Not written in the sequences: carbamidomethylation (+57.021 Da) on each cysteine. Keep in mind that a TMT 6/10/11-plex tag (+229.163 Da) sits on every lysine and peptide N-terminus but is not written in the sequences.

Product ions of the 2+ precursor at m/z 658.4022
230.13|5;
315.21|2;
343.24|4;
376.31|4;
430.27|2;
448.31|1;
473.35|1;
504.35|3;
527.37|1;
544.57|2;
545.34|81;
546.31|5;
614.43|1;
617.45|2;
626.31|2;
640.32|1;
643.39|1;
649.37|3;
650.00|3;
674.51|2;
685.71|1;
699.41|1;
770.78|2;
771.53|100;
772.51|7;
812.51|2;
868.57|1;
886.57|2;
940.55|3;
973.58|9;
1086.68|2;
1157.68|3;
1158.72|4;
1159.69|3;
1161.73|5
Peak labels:
mz,ion
376.31,y1
504.35,y2
617.45,y3
771.53,y5
886.57,y6
973.58,y7
343.24,b1
430.27,b2
545.34,b3
699.41,b5
812.51,b6
940.55,b7
868.57,y6-18
527.37,b3-18
649.37,parent-18^2
546.31,b3+i
772.51,y5+i
Call: ISDPGLQK
Assignment confidence: 99%
Alternative assignments: none close
Modifications: only the fixed ones | Precursor error: -1.1 ppm | Share of listed intensity explained: 85% | Bonds covered: 6 of 7 | Species: Homo sapiens | Specificity: one end was not made by the enzyme | Order not fixed by the main ion series: P4-G5

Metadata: Organism: Homo sapiens. Sample details: fraction: 5. The enzyme used for digestion was trypsin. The instrument was Orbitrap Fusion Lumos, and the fragmentation method was CID. Fragment masses are of low resolution, good to about 0.5 m/z.